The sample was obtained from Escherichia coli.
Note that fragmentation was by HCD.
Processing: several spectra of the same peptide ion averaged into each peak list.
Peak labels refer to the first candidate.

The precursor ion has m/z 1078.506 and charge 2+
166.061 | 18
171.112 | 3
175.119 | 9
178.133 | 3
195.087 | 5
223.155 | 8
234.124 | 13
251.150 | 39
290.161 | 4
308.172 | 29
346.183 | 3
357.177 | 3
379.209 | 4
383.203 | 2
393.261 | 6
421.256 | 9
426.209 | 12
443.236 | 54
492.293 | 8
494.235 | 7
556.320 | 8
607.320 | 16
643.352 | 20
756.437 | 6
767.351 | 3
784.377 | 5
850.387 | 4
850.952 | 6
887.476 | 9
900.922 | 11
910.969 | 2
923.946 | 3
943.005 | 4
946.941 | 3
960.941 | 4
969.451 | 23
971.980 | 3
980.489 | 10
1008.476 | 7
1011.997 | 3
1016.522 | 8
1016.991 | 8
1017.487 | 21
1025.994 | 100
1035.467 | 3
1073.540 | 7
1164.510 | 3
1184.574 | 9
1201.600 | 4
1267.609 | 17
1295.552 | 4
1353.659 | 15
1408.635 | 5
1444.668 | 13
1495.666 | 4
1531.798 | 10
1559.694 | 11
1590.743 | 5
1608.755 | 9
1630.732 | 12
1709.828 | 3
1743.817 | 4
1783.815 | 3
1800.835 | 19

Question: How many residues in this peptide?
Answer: Residues: 19.

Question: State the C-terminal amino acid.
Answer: Arginine (R).

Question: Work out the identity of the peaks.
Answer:
mz,ion
443.24,y_4
251.15,b_2
308.17,b_3
643.35,y_6
607.32,b_6
426.21,y_4-17
421.26,b_4
1184.57,y_11-17
175.12,y_1
887.48,y_8
556.32,y_5
492.29,b_5
1016.52,y_9
223.16,a_2
1073.54,y_10
756.44,y_7
393.26,a_4
290.16,b_3-18
379.21,internal HGLA
1201.60,y_11
357.18,internal GLAD
767.35,b_7
346.18,y_3

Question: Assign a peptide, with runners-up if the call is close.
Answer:
#1 IHGLADC(cam)M(cam)QGEMISLPGNR - 99%

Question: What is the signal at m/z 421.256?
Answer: m/z 421.256 = b_4; the first 4 residues (IHGL), charge 1+.

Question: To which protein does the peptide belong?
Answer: ATP synthase subunit alpha (atpA, P0ABB0), residues 41 to 59.